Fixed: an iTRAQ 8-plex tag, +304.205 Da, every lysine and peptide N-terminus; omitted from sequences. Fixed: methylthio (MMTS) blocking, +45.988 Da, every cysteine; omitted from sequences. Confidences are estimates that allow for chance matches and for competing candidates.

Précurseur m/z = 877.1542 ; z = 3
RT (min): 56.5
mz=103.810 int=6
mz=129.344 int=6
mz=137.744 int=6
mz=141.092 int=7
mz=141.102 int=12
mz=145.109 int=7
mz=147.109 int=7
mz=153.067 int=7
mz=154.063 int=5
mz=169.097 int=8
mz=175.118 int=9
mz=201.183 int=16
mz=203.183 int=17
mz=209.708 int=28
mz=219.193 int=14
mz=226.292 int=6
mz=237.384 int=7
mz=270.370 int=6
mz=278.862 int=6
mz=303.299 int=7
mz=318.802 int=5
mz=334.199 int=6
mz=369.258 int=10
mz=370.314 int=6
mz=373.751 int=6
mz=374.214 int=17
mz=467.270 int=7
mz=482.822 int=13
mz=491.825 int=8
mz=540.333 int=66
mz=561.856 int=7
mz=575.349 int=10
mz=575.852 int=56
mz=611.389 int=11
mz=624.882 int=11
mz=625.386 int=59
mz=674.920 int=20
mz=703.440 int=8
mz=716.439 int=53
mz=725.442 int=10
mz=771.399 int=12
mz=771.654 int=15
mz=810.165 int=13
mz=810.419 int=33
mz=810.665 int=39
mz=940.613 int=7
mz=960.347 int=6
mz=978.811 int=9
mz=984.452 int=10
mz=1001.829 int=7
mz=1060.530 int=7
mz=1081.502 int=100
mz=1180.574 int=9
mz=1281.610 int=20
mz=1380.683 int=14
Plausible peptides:
#1 KINDAVVTVPAYFNDAQR | 0.99
Modifications: only the fixed ones; Formula: C104[13C]14H189N31[15N]2O34; Mass error: -2.9 ppm; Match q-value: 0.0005; Order not fixed by the main ion series: I2-N3, A11-D15, A16-Q17
Peak annotations:
y1 +R: 175.118
y3 +AQ: 374.214
y8: 984.452
y9 +P: 1081.502
y10 +V: 1180.574
y11 +T: 1281.610
y12 +V: 1380.683
b1++ +K: 369.258
b3++ +IN: 482.822
b4++ +D: 540.333
b5++ +A: 575.852
b6++ +V: 625.386
b7++ +V: 674.920
b8++ +T: 725.442
b8-H2O++: 716.439
int(PA-CO): 141.102
int(PA): 169.097

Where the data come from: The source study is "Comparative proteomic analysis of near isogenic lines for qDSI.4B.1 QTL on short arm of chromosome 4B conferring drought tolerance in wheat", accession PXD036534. The sample derives from Triticum aestivum. Experimental condition: strain: near-isogenic line pair qDSI.4B.1-8; material: flag leaf; time: 7 days after anthesis; fraction: 8. Digestion: trypsin. The data come from Q Exactive HF.